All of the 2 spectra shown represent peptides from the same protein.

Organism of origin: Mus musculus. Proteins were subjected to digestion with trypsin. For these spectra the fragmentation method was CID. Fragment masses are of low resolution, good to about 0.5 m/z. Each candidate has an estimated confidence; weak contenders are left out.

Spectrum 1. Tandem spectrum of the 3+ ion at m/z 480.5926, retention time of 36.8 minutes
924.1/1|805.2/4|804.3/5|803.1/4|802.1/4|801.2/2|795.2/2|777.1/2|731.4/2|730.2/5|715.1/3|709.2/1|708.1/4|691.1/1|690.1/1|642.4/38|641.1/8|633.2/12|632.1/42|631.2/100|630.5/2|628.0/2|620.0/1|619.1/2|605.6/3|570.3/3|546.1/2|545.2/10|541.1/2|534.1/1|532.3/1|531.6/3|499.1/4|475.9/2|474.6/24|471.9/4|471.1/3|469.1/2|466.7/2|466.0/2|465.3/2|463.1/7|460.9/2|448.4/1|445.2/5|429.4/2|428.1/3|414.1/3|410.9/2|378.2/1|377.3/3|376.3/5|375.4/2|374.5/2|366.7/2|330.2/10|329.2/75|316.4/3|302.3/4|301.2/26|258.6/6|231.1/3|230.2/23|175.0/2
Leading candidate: [TMT6plex]-ALMYSEANRR (99%)
Ions assigned: y(1)+ (175.0) | y(3)+ (445.2) | y(4)++ (258.6) | y(9)++ (570.3) | b(1)+ (301.2) | b(2)+ (414.1) | b(3)+ (545.2) | y(3)-NH3+ (428.1) | p-H2O+++ (474.6) | b(3)+ 13C (546.1)

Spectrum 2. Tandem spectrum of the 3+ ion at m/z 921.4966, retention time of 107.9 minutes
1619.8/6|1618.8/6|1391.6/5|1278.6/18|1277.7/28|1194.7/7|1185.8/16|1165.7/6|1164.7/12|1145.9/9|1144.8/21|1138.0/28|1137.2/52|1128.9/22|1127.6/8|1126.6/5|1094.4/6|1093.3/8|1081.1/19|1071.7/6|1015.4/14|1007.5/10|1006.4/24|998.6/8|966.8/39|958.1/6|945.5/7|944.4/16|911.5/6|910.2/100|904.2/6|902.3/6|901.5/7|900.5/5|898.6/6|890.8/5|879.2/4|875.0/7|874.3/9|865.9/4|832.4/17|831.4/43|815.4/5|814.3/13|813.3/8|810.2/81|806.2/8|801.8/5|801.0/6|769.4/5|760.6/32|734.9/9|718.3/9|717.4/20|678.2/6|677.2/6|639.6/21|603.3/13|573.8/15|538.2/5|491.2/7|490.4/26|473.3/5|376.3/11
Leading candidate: [TMT6plex]-TC[Carbamidomethyl]SVESLSAINQVEALNNLNK[TMT6plex] (99%)
Ions assigned: y(1)+ (376.3) | y(2)+ (490.4) | y(3)+ (603.3) | y(4)+ (717.4) | y(5)+ (831.4) | y(6)+ (944.4) | y(7)+ (1015.4) | y(8)+ (1144.8) | y(14)++ (879.2) | b(4)+ (677.2) | b(5)+ (806.2) | b(7)+ (1006.4) | b(9)+ (1164.7) | b(10)+ (1277.7) | b(10)++ (639.6) | b(11)+ (1391.6) | b(12)++ (760.6) | b(13)+ (1618.8) | b(13)++ (810.2) | b(14)++ (874.3) | b(15)++ (910.2) | b(16)++ (966.8) | b(19)++ (1137.2) | y(5)-H2O+ (813.3) | y(5)-NH3+ (814.3) | y(7)-NH3+ (998.6) | y(8)-H2O+ (1126.6) | b(13)-H2O++ (801.0) | b(18)-H2O++ (1071.7) | y(11)-NH3++ or y(11)-H2O++ (734.9) | y(8)-NH3+ or y(19)-H2O++ (1127.6) | y(4)+ 13C (718.3) | y(5)-NH3+ 13C (815.4) | y(5)+ 13C (832.4) | y(6)+ 13C (945.5) | b(7)+ 13C (1007.5) | y(8)+ 13C (1145.9) | b(9)+ 13C (1165.7) | b(10)+ 13C (1278.6) | b(13)+ 13C (1619.8)

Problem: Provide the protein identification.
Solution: Dual E2 ubiquitin-conjugating enzyme/E3 ubiquitin-protein ligase BIRC6 (Birc6, O88738).